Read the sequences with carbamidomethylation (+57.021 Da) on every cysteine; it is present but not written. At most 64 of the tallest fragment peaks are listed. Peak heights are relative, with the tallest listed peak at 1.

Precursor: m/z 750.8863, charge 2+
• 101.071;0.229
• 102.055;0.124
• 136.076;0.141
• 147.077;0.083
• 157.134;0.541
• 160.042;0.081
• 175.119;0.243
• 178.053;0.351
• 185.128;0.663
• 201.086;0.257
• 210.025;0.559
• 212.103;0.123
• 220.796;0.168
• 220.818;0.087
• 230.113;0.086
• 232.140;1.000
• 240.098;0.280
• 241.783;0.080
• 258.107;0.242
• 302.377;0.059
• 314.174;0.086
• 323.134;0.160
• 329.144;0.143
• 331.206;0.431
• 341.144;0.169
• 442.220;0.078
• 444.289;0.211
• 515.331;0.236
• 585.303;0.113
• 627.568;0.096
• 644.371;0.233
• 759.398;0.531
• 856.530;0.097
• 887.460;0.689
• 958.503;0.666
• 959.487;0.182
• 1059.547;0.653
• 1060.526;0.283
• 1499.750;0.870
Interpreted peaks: 101.071 (Q immonium), 102.055 (E immonium), 157.134 (a2), 175.119 (y1), 185.128 (b2), 201.086 (int. AE), 212.103 (int. QT-H2O), 230.113 (int. QT), 232.140 (y2), 240.098 (int. EQ-H2O), 258.107 (int. EQ), 314.174 (b3), 329.144 (int. AEQ), 331.206 (y3), 444.289 (y4), 515.331 (y5), 585.303 (y11-H2O^2), 644.371 (y6), 759.398 (y7), 887.460 (y8), 958.503 (y9), 1059.547 (y10)
Ranked matches:
1. LAEQTAQDEALVGR, confident, 99%
Calculated monoisotopic mass: 1499.7580 Da | Bond coverage: 12 of 13 | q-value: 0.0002 | Residues the ladder does not order: L1-A2

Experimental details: The proteins underwent trypsin digestion. Instrument used: Orbitrap Fusion. Where isotope peaks gave a fragment's charge, it was converted to its singly charged m/z.